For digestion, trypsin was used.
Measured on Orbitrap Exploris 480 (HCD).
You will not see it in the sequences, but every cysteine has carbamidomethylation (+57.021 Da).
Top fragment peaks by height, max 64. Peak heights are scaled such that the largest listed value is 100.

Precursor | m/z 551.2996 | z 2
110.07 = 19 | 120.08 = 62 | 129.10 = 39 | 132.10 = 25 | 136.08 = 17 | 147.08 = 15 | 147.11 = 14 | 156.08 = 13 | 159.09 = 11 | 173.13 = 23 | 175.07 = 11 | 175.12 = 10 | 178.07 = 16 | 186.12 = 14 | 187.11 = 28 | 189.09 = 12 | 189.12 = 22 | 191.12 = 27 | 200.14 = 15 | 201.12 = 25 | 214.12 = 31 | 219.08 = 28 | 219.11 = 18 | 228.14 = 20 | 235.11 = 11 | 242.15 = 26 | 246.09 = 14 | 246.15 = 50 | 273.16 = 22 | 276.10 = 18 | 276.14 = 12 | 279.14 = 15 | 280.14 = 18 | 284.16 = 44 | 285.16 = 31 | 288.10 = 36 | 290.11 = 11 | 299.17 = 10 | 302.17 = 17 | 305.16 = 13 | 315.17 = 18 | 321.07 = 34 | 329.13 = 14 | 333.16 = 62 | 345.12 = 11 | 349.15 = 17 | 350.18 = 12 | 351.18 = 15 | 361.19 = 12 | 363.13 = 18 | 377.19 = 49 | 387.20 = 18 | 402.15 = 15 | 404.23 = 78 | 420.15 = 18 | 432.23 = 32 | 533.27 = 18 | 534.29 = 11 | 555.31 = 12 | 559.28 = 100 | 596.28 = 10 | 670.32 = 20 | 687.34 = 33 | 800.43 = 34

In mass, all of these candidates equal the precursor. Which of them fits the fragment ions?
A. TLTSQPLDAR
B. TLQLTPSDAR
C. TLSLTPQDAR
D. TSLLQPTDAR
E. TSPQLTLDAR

Answer: D, TSLLQPTDAR.

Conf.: very high, 99%
What each peak is:
y1	175.12
b2	189.09
b3-H2O	284.16
b3	302.17
y3	361.19
y5	559.28
y6-NH3	670.32
y6	687.34
y7	800.43